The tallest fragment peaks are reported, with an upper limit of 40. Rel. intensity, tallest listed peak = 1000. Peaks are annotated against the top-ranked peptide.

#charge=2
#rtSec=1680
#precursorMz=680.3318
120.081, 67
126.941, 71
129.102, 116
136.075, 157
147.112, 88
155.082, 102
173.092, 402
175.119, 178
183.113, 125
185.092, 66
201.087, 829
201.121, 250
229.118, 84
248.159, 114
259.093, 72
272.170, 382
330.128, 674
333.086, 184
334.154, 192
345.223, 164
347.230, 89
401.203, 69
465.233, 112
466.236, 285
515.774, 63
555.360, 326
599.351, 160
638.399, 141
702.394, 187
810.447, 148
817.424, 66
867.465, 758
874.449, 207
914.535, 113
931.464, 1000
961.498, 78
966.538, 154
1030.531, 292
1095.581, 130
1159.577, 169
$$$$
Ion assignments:
175.119: y1
345.223: y3
555.360: y5
702.394: y6
817.424: y7
874.449: y8
931.464: y9
466.236: y9^2+
1030.531: y10
515.774: y10^2+
1159.577: y11
201.087: b2
330.128: b3
638.399: y6-CH4SO
810.447: y8-CH4SO
867.465: y9-CH4SO
966.538: y10-CH4SO
1095.581: y11-CH4SO
173.092: a2
201.121: int. EV-CO
229.118: int. EV
259.093: int. EE
ID: AEEVGGDM(+15.99)PLGIR [0.99]
Modifications: oxidation on M8 | Monoisotopic mass: 1358.6500 Da | Error: -0.7 ppm | Cleavages seen: 9 of 12 | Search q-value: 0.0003 | Measured neutral mass: 1358.649 Da

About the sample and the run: The digest was prepared with trypsin. Fragmented by HCD.